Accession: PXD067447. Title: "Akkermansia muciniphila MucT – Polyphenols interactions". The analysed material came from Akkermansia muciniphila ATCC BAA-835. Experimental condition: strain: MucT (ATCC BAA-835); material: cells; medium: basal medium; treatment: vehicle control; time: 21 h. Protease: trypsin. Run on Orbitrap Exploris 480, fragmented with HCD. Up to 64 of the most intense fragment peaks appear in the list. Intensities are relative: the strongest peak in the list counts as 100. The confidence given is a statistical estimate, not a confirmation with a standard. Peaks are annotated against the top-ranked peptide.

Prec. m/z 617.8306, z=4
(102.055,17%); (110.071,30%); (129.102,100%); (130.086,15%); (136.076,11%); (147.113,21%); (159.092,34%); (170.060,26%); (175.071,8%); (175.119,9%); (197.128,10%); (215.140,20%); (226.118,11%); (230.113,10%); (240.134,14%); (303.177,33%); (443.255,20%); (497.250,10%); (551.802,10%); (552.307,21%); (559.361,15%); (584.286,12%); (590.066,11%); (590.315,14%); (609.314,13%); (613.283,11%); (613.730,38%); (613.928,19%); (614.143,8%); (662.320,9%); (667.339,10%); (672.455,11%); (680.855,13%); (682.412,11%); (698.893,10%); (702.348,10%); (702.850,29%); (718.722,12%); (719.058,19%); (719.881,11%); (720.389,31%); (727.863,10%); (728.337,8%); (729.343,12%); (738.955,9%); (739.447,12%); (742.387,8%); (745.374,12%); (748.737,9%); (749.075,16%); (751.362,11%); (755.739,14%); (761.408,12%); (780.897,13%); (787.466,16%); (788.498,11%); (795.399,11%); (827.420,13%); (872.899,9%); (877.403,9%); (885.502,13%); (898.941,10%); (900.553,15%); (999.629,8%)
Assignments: 147.113 -> y_1 +K, 559.361 -> y_5, 787.466 -> y_7 +DL, 900.553 -> y_8 +L, 999.629 -> y_9 +V, 718.722 -> y_19(3+), 761.408 -> y_20(3+) +Q, 613.283 -> b_10(2+), 898.941 -> b_15(2+), 129.102 -> y_1-H2O, 130.086 -> y_1-NH3, 110.071 -> imm H, 159.092 -> imm W, 719.058 -> y_19(3+) isotope
Assignment: WQGDNPRHPHMIVLDLGKVQK
Match probability: 90%
Other contenders: -
Modifications: none; Elemental formula: C110H174N34O29S; Calculated mass: 2467.2907 Da; Precursor mass error: +1.1 ppm; Matched intensity: 32%; Bonds covered: 9 of 20; Protein match: Beta-galactosidase (Amuc_1686, B2UM60); Species: Akkermansia muciniphila